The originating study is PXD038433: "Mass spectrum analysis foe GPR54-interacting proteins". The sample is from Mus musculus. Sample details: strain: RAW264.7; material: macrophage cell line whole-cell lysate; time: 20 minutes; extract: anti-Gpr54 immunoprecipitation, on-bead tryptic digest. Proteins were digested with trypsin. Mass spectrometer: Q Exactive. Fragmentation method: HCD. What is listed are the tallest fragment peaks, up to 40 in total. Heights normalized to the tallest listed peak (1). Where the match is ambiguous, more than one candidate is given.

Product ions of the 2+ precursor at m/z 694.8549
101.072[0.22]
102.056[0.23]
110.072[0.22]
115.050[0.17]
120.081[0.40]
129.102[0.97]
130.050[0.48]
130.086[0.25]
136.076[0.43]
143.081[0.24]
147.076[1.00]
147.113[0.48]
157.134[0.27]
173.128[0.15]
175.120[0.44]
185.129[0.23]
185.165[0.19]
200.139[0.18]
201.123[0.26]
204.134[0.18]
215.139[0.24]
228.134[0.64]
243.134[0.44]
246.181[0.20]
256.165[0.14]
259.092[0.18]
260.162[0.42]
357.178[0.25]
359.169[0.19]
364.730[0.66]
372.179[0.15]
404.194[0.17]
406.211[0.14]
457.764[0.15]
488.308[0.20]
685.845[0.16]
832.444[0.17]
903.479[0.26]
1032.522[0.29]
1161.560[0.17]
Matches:
  [+43.0058]-ALEEANTELEVK (0.85)
  none of these (0.15)
Mods: carbamylation on the N-terminus
Elemental formula: C58H97N15O24
Mass error: +8.7 ppm
Explained intensity: 39%
Bonds covered: 8 of 11
Neutral mass: 1387.695 Da
Peak labels:
| m/z | ion |
|---|---|
| 102.056 | immonium E |
| 115.050 | b1 |
| 129.102 | y1-H2O |
| 130.086 | y1-NH3 |
| 147.113 | y1 |
| 200.139 | a2 |
| 228.134 | b2 |
| 246.181 | y2 |
| 357.178 | b3 |
| 372.179 | internal-LEE |
| 488.308 | y4 |
| 685.845 | parent-H2O++ |
| 832.444 | y7 |
| 903.479 | y8 |
| 1032.522 | y9 |
| 1161.560 | y10 |